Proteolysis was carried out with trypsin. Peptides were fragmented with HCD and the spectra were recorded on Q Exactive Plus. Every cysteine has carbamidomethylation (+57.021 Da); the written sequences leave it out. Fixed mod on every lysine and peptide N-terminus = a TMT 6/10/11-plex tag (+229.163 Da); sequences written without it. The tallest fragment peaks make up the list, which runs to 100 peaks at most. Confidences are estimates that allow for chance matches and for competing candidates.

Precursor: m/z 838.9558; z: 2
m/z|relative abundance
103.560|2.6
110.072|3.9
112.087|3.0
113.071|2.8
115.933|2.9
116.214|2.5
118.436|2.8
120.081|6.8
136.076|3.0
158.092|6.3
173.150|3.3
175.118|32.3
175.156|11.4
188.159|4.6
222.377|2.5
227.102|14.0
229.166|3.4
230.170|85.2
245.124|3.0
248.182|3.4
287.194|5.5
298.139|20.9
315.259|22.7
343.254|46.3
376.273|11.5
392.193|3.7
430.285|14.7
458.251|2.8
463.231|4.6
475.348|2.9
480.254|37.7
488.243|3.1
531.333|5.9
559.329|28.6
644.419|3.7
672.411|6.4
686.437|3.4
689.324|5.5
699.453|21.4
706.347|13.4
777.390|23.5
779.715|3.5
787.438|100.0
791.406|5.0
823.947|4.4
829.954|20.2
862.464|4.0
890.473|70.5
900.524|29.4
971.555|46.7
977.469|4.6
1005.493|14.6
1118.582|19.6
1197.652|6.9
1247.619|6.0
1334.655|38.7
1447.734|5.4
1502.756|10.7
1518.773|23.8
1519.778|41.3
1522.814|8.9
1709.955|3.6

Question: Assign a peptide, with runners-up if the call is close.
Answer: LSELDIAPEAFSR
Probability correct: 99%

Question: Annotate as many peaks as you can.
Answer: b5 787.438 | whole tag 230.170 | y8 890.473 | b7 971.555 | b1 343.254 | y12 1334.655 | y4 480.254 | y1 175.118 | b6 900.524 | b3 559.329 | y7 777.390 | a1 315.259 | internal APE 298.139 | prec-H2O^2+ 829.954 | y10 1118.582 | b2 430.285 | y9 1005.493 | internal PE 227.102 | y6 706.347 | b9 1197.652 | immonium F 120.081 | b4 672.411 | y1-NH3 158.092 | y11 1247.619 | a3 531.333 | y6-NH3 689.324 | y4-NH3 463.231 | y3-NH3 392.193 | a4 644.419 | y2-NH3 245.124 | immonium R-NH3 112.087

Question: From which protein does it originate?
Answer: DNA-binding transcriptional regulator NtrC (ntrC, A0A5P6NCI3), residues 456 to 468.

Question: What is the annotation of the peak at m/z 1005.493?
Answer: The peak at m/z 1005.493 belongs to y9, i.e. the last 9 residues (DIAPEAFSR), charge 1+.